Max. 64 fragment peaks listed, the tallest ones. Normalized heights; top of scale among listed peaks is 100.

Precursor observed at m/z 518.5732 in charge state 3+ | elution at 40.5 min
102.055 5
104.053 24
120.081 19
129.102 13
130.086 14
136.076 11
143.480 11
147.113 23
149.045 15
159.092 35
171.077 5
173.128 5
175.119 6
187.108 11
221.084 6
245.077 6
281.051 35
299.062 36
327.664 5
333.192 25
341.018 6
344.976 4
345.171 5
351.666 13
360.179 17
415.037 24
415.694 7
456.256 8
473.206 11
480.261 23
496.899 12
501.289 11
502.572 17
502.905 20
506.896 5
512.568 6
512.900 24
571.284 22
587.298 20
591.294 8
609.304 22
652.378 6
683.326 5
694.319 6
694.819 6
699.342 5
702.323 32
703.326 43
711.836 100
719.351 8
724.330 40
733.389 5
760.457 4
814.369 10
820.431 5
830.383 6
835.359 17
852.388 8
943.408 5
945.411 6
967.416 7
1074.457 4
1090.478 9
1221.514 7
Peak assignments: 711.836 -> y11^2 | 703.326 -> y11-NH3^2 | 724.330 -> y5 | 159.092 -> immonium W | 702.323 -> b6 | 333.192 -> y2 | 512.900 -> parent-NH3^3 | 104.053 -> immonium M | 147.113 -> y1 | 480.261 -> y3 | 609.304 -> y4 | 587.298 -> b5 | 120.081 -> immonium F | 835.359 -> y6-NH3 | 130.086 -> y1-NH3 | 129.102 -> y1-H2O | 351.666 -> b6^2 | 473.206 -> b8^2 | 591.294 -> y4-H2O | 852.388 -> y6 | 456.256 -> internal-GRIE | 967.416 -> y7 | 1221.514 -> b10 | 415.694 -> b7^2 | 245.077 -> internal-ED | 830.383 -> b7 | 512.568 -> parent-H2O^3 | 945.411 -> b8 | 345.171 -> b3 | 683.326 -> y10^2 | 102.055 -> immonium E | 1074.457 -> b9
Best hit: MGRIEDQDEFWK 99%
Chemical formula: C68H100N18O22S
Explained intensity: 62%
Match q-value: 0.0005
Organism: Caenorhabditis elegans
Neutral mass: 1552.698 Da
Residues the ladder does not order: I4-E5

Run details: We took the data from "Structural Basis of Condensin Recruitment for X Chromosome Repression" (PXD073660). Taxonomy: Caenorhabditis elegans. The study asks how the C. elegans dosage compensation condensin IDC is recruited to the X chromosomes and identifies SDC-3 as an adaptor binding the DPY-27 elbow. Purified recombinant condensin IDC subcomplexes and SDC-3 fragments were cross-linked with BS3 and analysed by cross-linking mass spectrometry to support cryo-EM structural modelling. Digestion was done with trypsin. The instrument used was Orbitrap Ascend.